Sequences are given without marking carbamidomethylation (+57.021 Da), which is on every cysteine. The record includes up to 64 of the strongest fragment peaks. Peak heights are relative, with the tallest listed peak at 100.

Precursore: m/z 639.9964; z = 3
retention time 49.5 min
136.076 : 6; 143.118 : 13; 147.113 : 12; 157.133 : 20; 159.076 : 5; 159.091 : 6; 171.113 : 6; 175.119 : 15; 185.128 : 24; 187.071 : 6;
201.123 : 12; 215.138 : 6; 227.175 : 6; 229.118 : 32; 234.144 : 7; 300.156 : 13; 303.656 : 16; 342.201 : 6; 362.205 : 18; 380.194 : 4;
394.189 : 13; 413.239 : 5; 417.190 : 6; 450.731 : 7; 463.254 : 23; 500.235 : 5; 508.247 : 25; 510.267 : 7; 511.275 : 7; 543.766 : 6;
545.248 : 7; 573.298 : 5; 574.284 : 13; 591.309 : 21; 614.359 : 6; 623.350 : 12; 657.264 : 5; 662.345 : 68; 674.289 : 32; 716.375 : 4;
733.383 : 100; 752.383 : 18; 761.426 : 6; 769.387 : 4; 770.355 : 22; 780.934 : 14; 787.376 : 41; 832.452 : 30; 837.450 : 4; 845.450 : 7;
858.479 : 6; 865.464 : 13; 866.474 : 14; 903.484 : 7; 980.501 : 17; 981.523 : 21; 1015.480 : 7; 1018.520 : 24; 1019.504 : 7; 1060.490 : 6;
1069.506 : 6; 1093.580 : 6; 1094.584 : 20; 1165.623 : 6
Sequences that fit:
1. (carb)-MNKQELIDAVAAQTGASK (fair)
2. MNK(carb)QELIDAVAAQTGASK (speculative)
Localization is not certain.
Protein: Bacterial DNA-binding family protein (hupB, A0A081V8L5); Position in protein: 1-18
Annotation for the leading candidate:
143.118 → int(AV-CO)
147.113 → y1
159.076 → int(TG)
171.113 → int(AV)
187.071 → int(DA)
201.123 → int(ID-CO)
227.175 → int(LI)
229.118 → int(ID)
234.144 → y2
300.156 → int(IDA)
342.201 → int(LID)
362.205 → y4
394.189 → b6++
413.239 → int(LIDA)
417.190 → b3
450.731 → b7++
463.254 → y5
508.247 → b8++
543.766 → b9++
545.248 → b4
573.298 → y6-H2O
574.284 → y6-NH3
591.309 → y6
657.264 → b5-NH3
662.345 → y7
674.289 → b5
733.383 → y8
770.355 → b6-NH3
787.376 → b6
832.452 → y9
903.484 → y10
1015.480 → b8
1018.520 → y11
1069.506 → b9-NH3

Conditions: Species of origin: Burkholderia sp. H5.7(2011). Proteins were digested with trypsin. Instrument for these spectra: Q Exactive.